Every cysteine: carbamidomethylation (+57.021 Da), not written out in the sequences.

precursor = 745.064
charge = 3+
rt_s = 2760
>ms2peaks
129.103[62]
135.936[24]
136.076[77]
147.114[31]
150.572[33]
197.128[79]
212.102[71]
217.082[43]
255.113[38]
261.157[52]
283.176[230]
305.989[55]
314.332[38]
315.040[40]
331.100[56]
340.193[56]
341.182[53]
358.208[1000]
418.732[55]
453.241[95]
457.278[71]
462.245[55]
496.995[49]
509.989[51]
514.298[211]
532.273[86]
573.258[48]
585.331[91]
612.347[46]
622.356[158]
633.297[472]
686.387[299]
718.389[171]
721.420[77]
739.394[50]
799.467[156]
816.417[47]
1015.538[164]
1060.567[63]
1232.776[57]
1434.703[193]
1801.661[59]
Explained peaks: 147.114: y1 | 261.157: y2 | 358.208: y3 | 457.278: y4 | 514.298: y5 | 585.331: y6 | 686.387: y7 | 799.467: y8 | 1015.538: y10 | 1060.567: b10 | 1434.703: b14 | 129.103: y1-18 | 341.182: y3-17 | 816.417: b16-17^2 | 197.128: a2 | 739.394: prec-17^3 | 212.102: int PN | 217.082: int SE | 283.176: int PGK | 622.356: int PGKPEI
First choice: [Gln->pyro-Glu]-QIPGKPEIVDSASELTAGVPNK
Chance of being right: 90%
Mods: cyclisation to pyroglutamate on the N-terminus
Elemental formula: C98H161N25O34
Theoretical neutral mass: 2232.1638 Da
Bonds covered: 10 of 21
Source protein: Advanced glycosylation end product-specific receptor (AGER, Q15109)
Protein's organism: Homo sapiens
Precursor neutral mass: 2232.170 Da

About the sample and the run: organism=Homo sapiens. Fragment ions were generated by HCD.